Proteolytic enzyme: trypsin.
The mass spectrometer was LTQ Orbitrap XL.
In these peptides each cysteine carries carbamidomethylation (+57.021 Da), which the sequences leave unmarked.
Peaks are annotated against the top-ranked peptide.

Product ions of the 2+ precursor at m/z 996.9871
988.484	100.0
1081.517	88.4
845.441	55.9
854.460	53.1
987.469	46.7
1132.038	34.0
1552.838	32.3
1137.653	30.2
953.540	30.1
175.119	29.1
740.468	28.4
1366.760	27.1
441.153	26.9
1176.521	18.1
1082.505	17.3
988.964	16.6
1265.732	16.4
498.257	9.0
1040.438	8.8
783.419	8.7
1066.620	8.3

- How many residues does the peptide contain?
  18 residues in total.

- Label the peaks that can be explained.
  175.119 [y1 +R]; 498.257 [y3 +WH]; 783.419 [y6 +SVV]; 854.460 [y7 +A]; 953.540 [y8 +V]; 1066.620 [y9 +L]; 1137.653 [y10 +A]; 1265.732 [y11 +Q]; 1366.760 [y12 +T]; 1552.838 [y14 +GE]; 845.441 [y15²⁺ +H]; 441.153 [b4]; 1040.438 [b10]; 988.484 [parent-NH3²⁺]

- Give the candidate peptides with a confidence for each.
  GMDHGETQALVASVVWHR
Certainty: secure

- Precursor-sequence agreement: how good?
  The calculated value is m/z 996.9891, and the resulting error is -2.0 ppm.

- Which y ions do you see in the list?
  y1, y3, y6, y7, y8, y9, y10, y11, y12, y14 and y15.